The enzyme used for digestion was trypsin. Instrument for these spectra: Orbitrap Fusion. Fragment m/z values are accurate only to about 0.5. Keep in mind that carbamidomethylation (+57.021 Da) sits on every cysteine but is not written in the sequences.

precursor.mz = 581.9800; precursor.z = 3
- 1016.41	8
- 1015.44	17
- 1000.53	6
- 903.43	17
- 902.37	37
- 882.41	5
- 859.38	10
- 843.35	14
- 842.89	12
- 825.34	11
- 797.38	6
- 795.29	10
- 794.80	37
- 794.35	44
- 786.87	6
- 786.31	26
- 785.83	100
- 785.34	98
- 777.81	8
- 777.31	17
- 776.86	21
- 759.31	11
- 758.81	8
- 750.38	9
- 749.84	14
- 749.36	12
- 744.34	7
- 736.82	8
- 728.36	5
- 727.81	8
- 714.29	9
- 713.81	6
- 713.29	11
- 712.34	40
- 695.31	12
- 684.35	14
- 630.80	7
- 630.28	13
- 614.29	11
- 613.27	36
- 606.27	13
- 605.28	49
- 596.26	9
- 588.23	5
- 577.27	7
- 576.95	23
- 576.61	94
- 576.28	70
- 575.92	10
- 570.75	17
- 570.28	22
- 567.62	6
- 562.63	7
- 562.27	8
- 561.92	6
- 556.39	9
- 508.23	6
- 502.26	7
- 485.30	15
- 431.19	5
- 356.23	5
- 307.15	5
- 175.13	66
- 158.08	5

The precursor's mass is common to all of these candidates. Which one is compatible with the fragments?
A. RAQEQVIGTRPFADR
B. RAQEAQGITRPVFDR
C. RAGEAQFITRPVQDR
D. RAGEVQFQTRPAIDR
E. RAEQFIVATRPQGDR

Answer A: RAQEQVIGTRPFADR. Number of matched b and y ions: 17 for A, 13 for B, 10 for C, 5 for D and 10 for E.

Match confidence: very high
Fragment matches: [(785.83, "b14++"), (576.28, "parent-H2O+++"), (175.13, "y1+"), (605.28, "y5+"), (794.35, "y14++"), (712.34, "b6+"), (613.27, "b5+"), (570.28, "b10++"), (776.86, "b14-NH3++ or b14-H2O++"), (485.30, "b4+"), (749.84, "y13-H2O++"), (606.27, "y5+ M+1"), (630.28, "y11++"), (695.31, "b6-NH3+ or y12++"), (614.29, "b5+ M+1"), (825.34, "b7+"), (759.31, "y13++"), (713.29, "b6+ M+1"), (596.26, "b5-NH3+"), (727.81, "b13++"), (744.34, "y6-NH3+"), (508.23, "y4+"), (588.23, "y5-NH3+"), (882.41, "b8+"), (356.23, "b3+"), (158.08, "y1-NH3+")]